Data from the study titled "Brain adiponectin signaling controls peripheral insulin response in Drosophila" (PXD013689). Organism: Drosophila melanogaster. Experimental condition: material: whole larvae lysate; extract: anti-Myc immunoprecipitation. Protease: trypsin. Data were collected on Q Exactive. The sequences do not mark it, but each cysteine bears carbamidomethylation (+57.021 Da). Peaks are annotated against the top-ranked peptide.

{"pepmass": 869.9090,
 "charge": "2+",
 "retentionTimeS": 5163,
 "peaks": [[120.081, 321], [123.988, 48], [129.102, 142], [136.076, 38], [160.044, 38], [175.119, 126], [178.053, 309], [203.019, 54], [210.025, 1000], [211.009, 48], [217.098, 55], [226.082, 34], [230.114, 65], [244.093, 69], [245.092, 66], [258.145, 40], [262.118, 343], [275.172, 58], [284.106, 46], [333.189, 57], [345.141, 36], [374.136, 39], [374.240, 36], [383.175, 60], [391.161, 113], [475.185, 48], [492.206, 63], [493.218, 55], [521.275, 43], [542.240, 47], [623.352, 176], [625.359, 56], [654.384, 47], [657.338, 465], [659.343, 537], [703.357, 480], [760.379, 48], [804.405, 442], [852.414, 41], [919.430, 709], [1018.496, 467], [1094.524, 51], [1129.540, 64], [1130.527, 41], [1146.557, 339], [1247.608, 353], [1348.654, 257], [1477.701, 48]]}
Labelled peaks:
- y1 +R, 175.119
- y3 +SA, 333.189
- y4 +C, 493.218
- y6 +PL, 703.357
- y7 +T, 804.405
- y8 +D, 919.430
- y9 +V, 1018.496
- y10 +Q, 1146.557
- y11 +T, 1247.608
- y12 +T, 1348.654
- y13 +E, 1477.701
- b2 +FN, 262.118
- b3 +E, 391.161
- b4 +T, 492.206
- y10-NH3, 1129.540
- b2-NH3, 245.092
- b3-NH3, 374.136
- b4-NH3, 475.185
- internal-NE-H2O, 226.082
- internal-TQ, 230.114
- internal-NE, 244.093
- internal-NET, 345.141
- imm F, 120.081
Best hit: FNETTQVDTPLCSAR (very strong)
Calculated mass: 1737.7992 Da | Precursor mass error: +2.4 ppm | Cleavages seen: 11 of 14 | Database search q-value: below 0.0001 | Precursor neutral mass: 1737.803 Da | Order not fixed by the main ion series: F1-N2, P10-L11, S13-A14